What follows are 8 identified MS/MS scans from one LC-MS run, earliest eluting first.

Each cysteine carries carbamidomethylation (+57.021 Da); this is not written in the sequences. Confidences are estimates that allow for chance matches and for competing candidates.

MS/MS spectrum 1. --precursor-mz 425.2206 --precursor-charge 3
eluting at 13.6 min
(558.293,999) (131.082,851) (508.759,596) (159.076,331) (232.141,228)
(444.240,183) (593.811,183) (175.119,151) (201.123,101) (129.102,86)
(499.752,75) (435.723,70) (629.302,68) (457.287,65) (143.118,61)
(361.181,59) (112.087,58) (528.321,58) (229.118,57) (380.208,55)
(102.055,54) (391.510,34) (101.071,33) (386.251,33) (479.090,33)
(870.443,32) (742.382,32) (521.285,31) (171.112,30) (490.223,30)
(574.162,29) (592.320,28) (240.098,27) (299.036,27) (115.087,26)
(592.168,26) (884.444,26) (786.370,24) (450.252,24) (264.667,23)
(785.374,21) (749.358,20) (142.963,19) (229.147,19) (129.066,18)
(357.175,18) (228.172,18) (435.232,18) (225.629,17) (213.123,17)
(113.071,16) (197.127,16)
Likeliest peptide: SAVEQIREEGR, probability 99%
Fragment ions: 175.119 y1, 232.141 y2, 361.181 y3, 490.223 y4, 380.208 y6^2, 444.240 y7^2, 508.759 y8^2, 558.293 y9^2, 593.811 y10^2, 159.076 b2, 629.302 y5-17, 742.382 y6-17, 870.443 y7-17, 435.232 y7-18^2, 435.723 y7-17^2, 499.752 y8-18^2, 131.082 a2, 143.118 AV-28 internal, 171.112 AV internal, 201.123 VE-28 internal, 229.118 VE internal, 357.175 VEQ internal, 101.071 imm Q, 102.055 imm E, 112.087 imm R-17

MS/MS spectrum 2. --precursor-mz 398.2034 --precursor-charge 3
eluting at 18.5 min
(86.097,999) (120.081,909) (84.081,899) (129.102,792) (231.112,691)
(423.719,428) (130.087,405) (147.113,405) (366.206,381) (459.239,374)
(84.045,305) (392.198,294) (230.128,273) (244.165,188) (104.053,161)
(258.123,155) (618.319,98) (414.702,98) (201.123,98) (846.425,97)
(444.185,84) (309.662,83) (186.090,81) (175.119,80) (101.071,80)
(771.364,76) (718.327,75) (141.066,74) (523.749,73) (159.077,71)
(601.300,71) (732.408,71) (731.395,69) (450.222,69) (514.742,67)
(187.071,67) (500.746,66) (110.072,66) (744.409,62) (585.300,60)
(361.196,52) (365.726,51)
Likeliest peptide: QFADLDRAEK, probability 99%
Fragment ions: 147.113 y1, 618.319 y5, 309.662 y5^2, 731.395 y6, 366.206 y6^2, 423.719 y7^2, 459.239 y8^2, 523.749 b9^2, 129.102 y1-18, 130.087 y1-17, 601.300 y5-17, 258.123 b2-18, 444.185 b4-18, 414.702 b7-18^2, 450.222 b8-18^2, 514.742 b9-18^2, 101.071 a1, 392.198 precursor-18^3, 159.077 AD-28 internal, 187.071 AD internal, 84.045 imm E-18, 84.081 imm K-17, 86.097 imm L/I, 120.081 imm F

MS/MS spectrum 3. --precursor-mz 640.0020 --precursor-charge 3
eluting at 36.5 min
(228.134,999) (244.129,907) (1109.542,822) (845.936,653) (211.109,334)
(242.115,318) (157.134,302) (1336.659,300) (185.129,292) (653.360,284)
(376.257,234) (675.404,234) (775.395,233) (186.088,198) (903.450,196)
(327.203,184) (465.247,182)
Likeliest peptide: VQPGSLGAVGFDDEGIKTK, probability 90%
Fragment ions: 376.257 y3, 675.404 y6, 1109.542 y10, 1336.659 y13, 845.936 y17^2, 228.134 b2, 211.109 b2-17, 242.115 PGS internal

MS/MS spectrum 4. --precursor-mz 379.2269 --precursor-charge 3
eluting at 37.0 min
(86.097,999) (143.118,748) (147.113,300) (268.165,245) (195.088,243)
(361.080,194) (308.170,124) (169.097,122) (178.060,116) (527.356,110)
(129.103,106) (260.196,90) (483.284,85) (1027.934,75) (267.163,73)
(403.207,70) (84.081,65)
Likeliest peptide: GIGHLMPAVIK, probability 90%
Fragment ions: 147.113 y1, 260.196 y2, 527.356 y5, 483.284 y9^2, 129.103 y1-18, 143.118 a2, 169.097 PA internal, 195.088 GH internal, 268.165 PAV internal, 308.170 IGH internal, 84.081 imm K-17, 86.097 imm L/I

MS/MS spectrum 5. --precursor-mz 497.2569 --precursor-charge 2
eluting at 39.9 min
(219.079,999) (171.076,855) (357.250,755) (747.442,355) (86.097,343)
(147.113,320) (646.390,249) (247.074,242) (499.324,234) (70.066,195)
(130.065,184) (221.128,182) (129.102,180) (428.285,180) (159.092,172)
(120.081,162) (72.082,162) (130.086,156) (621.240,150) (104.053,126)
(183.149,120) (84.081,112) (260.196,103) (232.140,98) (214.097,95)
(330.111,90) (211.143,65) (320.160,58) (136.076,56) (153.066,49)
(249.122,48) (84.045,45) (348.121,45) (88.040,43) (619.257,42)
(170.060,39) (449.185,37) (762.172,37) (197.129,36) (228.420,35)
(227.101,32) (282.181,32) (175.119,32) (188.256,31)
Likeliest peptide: DMTFAAPLK, probability 99%
Fragment ions: 147.113 y1, 260.196 y2, 357.250 y3, 428.285 y4, 499.324 y5, 646.390 y6, 747.442 y7, 247.074 b2, 348.121 b3, 129.102 y1-18, 130.086 y1-17, 330.111 b3-18, 619.257 b6-18, 88.040 a1, 219.079 a2, 183.149 PL-28 internal, 211.143 PL internal, 221.128 TF-28 internal, 249.122 TF internal, 282.181 APL internal, 320.160 TFA internal, 70.066 imm P, 84.081 imm K-17, 86.097 imm L/I, 104.053 imm M, 120.081 imm F

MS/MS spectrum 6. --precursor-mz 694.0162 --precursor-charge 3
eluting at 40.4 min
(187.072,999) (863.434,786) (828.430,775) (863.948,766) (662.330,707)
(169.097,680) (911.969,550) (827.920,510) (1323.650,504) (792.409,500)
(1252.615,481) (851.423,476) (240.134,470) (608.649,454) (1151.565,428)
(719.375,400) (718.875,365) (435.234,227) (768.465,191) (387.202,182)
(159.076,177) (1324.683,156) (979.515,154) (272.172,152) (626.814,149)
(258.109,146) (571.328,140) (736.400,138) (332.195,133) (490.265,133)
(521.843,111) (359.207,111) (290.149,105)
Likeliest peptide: ADAPAAFLATGDKDTTVYPR, probability 99%
Fragment ions: 272.172 y2, 435.234 y3, 736.400 y6, 851.423 y7, 979.515 y8, 490.265 y8^2, 1151.565 y10, 1252.615 y11, 626.814 y11^2, 1323.650 y12, 662.330 y12^2, 718.875 y13^2, 792.409 y14^2, 827.920 y15^2, 863.434 y16^2, 911.969 y17^2, 187.072 b2, 258.109 b3, 828.430 b9, 719.375 y6-17, 159.076 a2, 169.097 AP internal, 240.134 APA internal, 290.149 AAF internal, 332.195 AFL internal, 387.202 PAAF internal

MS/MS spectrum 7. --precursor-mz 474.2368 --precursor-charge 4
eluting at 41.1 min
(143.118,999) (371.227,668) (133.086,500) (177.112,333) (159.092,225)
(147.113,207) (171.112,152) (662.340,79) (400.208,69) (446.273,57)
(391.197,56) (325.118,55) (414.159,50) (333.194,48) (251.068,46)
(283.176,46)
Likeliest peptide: GINPFDHGSAVHTDLWK, probability 90%
Fragment ions: 147.113 y1, 333.194 y2, 446.273 y3, 662.340 y5, 400.208 y6^2, 171.112 b2, 391.197 y6-18^2, 143.118 a2, 159.092 imm W

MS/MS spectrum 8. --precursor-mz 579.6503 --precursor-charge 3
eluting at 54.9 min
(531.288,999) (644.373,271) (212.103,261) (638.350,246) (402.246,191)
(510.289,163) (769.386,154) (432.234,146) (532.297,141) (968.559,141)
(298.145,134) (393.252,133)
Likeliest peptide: IPEAVQMPNLIEVQR, probability 90%
Fragment ions: 402.246 y3, 531.288 y4, 644.373 y5, 968.559 y8, 510.289 b5, 638.350 b6, 769.386 b7, 212.103 PN internal

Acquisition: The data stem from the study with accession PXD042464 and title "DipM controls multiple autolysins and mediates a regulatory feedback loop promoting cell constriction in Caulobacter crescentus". Origin (species): Caulobacter vibrioides. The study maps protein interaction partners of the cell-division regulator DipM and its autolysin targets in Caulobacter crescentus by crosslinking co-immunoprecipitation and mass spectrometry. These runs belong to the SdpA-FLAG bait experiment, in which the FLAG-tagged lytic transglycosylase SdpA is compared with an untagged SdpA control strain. The sample: strain: NA1000 derivative; material: cells; extract: anti-FLAG co-immunoprecipitation after formaldehyde crosslinking. Protein digestion was performed with trypsin. Recorded with HCD fragmentation (instrument: Q Exactive Plus).